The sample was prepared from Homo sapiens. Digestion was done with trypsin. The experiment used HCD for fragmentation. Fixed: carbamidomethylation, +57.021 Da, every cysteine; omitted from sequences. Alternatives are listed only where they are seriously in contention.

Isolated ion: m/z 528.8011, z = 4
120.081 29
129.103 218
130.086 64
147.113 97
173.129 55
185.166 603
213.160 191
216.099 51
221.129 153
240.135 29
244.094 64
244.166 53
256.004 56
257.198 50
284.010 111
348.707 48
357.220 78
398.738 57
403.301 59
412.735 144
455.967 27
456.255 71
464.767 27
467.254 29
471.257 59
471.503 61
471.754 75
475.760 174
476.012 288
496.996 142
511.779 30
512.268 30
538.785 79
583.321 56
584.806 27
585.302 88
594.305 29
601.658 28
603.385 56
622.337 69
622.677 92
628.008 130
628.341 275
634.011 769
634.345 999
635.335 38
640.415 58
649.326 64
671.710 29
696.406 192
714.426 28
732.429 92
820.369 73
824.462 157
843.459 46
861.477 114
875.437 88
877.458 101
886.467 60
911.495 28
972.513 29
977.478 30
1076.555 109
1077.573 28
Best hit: VLPERISLQSQEEAEKKK (confident, 99%)
Mods: none | Theoretical neutral mass: 2111.1586 Da | Mass error: +7.9 ppm | Intensity explained: 60% | Backbone bonds with an ion: 9 of 17 | From protein: NHS-like protein 2 (NHSL2, Q5HYW2) | Protein positions: 980-997 | Organism: Homo sapiens | Observed mass: 2111.175 Da
Explained peaks:
ion	m/z
y1-H2O	129.103
y1-NH3	130.086
y1	147.113
a2	185.166
b2	213.160
y2-H2O	257.198
y3	403.301
y16++++	475.760
y16++++ iso1	476.012
y9++	538.785
PERIS internal	583.321
y10-NH3++	594.305
y15+++	601.658
y5	603.385
y16+++	634.011
y16+++ iso1	634.345
y17+++	671.710
PERISL internal	696.406
y6	732.429
y7-H2O	843.459
y7	861.477
y8-NH3	972.513
y9	1076.555